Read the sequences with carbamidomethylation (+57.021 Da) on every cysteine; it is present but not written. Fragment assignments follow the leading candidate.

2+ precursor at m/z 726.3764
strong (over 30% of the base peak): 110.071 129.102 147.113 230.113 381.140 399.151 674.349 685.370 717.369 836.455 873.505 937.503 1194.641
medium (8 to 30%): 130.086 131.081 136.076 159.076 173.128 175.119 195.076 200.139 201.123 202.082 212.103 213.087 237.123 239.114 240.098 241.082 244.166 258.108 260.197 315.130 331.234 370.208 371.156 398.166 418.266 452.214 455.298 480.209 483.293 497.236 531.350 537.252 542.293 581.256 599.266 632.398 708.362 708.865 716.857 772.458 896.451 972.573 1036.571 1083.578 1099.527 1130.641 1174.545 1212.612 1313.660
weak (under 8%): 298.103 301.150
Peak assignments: 147.113 [y1], 260.197 [y2], 331.234 [y3], 418.266 [y4], 531.350 [y5], 632.398 [y6], 836.455 [y8], 937.503 [y9], 1036.571 [y10], 1194.641 [y12], 258.108 [b2], 315.130 [b3], 129.102 [y1-H2O], 130.086 [y1-NH3], 772.458 [y8-CH4SO], 873.505 [y9-CH4SO], 972.573 [y10-CH4SO], 1130.641 [y12-CH4SO], 240.098 [b2-H2O], 241.082 [b2-NH3], 298.103 [b3-NH3], 398.166 [b4-H2O], 399.151 [b4-NH3], 497.236 [b5-H2O], 599.266 [b6-NH3], 1174.545 [b12-H2O], 230.113 [a2], 717.369 [precursor-H2O++], 131.081 [internal-GT-CO], 159.076 [internal-GT], 173.128 [internal-TV-CO], 201.123 [internal-TV]
Best match: QEGTVTGM[Oxidation]TLSALK (prob. 0.99)
Modified residues: oxidation on M8
Chemical formula: C60H106N16O23S
Bonds covered: 11 of 13
Species: Sulfurospirillum multivorans
Measured neutral mass: 1450.738 Da
Order taken from the database: Q1-E2, G7-M8

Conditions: Species listed for the study: Sulfurospirillum multivorans and Sulfurospirillum cavolei NBRC 109482. Cells lysed by bead mill; crude extract run briefly into SDS gel, band excised, reduced, alkylated, trypsin digested, ZipTip desalted; nano-LC C18 90 min gradient, Orbitrap Fusion DDA with HCD. The digest was prepared with trypsin. Peptides were fragmented with HCD and the spectra were recorded on Orbitrap Fusion.